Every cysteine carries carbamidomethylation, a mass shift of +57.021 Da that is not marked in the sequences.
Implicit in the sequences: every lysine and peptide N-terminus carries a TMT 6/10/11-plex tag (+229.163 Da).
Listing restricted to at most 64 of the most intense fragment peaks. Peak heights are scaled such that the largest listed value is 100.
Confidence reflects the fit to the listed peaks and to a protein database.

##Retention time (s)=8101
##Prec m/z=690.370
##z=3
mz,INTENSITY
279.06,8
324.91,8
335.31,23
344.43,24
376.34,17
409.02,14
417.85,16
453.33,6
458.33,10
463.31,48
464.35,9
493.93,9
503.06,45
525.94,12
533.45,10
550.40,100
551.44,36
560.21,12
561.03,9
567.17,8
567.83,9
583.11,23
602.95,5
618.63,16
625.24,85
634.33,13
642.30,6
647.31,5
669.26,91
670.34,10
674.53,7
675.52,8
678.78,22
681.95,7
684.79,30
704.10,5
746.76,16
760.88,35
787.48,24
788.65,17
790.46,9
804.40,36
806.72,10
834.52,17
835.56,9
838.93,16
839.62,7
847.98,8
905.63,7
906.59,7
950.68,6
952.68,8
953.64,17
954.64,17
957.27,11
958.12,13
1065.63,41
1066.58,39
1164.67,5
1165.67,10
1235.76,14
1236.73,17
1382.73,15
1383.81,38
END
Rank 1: LDESIYDVAFHSSK, 99%
Modified residues: only the fixed ones
Elemental formula: C88[13C]8H147N19[15N]2O29
Bond coverage: 11 of 13
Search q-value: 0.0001
Protein: Striatin-3 (STRN3, Q13033)
Protein positions: 768-781
Protein's organism: Homo sapiens
Precursor neutral mass: 2068.088 Da
Order not shown by the fragments: L1-D2, E3-S4
Assignments:
344.43	y4++
376.34	y1
417.85	y5++
453.33	y6++
458.33	b2
463.31	y2
464.35	y2 isotope
493.93	y7-H2O++
503.06	y7++
533.45	b7++ or y3-NH3
550.40	y3
551.44	y3 isotope
560.21	y8++
583.11	b8++
618.63	b9++
642.30	y9++
674.53	b4
684.79	precursor-H2O+++
760.88	b11++
787.48	b5
806.72	y12++
834.52	y5
835.56	y5 isotope
905.63	y6
950.68	b6
1065.63	b7
1164.67	b8
1235.76	b9
1382.73	b10

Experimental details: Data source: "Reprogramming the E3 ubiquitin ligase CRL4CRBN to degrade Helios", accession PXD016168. organism=Homo sapiens. Sample details: run type: fraction series; strain: Jurkat; material: cells; health: T-cell acute lymphoblastic leukemia cell line; time: 4 hours; tmt channels: vehicle (DMSO) x3, ALV1 1 µM, ALV2 1 µM; fraction: 12. Digestion enzyme: trypsin. Spectra from Orbitrap Fusion Lumos, fragmentation method CID. Fragment masses are of low resolution, good to about 0.5 m/z.